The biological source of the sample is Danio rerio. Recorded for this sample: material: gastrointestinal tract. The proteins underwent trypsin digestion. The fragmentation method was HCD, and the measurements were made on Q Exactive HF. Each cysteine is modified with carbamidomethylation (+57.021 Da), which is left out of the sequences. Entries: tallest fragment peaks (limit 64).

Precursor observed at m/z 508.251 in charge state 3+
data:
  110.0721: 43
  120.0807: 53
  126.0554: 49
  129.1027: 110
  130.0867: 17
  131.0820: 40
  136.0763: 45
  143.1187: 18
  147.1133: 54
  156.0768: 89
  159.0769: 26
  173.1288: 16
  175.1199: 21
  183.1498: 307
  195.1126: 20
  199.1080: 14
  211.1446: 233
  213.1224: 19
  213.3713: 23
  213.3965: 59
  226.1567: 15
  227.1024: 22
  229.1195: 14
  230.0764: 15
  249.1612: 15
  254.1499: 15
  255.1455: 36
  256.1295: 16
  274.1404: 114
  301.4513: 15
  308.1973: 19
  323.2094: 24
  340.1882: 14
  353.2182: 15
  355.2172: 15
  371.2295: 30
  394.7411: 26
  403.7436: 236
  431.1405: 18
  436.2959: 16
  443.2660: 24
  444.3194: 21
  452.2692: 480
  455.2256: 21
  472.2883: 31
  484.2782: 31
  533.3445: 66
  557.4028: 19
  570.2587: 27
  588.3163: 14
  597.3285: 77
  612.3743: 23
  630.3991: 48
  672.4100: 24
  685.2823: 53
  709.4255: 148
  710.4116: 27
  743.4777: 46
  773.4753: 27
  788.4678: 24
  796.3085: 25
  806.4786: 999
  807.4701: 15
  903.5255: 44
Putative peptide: KIEPELQDDAEVH - fairly confident, 90%
PTMs: none
Chemical formula: C65H103N17O25
Theoretical neutral mass: 1521.7311 Da
Explained intensity: 10%
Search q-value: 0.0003
Protein match: Glucose-6-phosphate isomerase (gpia, A0A8M1PDD1)
Location: 523-535
Measured neutral mass: 1521.731 Da
Stretches of unproven order: K1-E3, P4-E5, A10-E11
Fragment assignments: 156.0768 [y1], 255.1455 [y2], 455.2256 [y4], 570.2587 [y5], 685.2823 [y6], 371.2295 [b3], 597.3285 [b5], 710.4116 [b6], 796.3085 [y7-NH3], 353.2182 [b3-H2O], 110.0721 [immonium H]